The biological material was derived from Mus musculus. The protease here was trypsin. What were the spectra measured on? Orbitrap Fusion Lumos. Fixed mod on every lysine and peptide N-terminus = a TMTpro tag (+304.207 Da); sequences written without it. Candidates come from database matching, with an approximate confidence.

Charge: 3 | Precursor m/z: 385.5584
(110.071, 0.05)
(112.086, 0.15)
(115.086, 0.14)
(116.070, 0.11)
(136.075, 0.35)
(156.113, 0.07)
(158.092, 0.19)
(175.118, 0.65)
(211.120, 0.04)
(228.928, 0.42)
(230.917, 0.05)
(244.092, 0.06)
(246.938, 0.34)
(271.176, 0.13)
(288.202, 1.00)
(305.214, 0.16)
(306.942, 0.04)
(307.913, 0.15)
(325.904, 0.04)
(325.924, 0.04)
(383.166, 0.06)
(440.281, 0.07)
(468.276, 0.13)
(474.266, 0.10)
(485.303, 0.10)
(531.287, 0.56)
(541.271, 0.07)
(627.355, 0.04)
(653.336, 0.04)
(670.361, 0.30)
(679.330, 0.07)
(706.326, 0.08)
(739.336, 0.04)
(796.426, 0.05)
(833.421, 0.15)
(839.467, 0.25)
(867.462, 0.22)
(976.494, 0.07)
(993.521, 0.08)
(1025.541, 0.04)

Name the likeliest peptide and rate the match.
YRGGEIR
Reliability: 99%

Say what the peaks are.
* 288.202 = y2
* 175.118 = y1
* 531.287 = y5
* 136.075 = imm. Y
* 670.361 = y6-NH3
* 839.467 = a5
* 867.462 = b5
* 158.092 = y1-NH3
* 305.214 = intact tag
* 112.086 = imm. R-NH3
* 468.276 = b1
* 271.176 = y2-NH3
* 474.266 = y4
* 440.281 = a1
* 244.092 = GGE internal

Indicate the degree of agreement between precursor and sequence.
Calculated m/z: 385.5582; error: +0.5 ppm.

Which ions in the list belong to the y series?
y1, y2, y4 and y5.

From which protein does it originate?
Cytochrome b-c1 complex subunit 2, mitochondrial (Uqcrc2, Q9DB77), residues 253 to 259.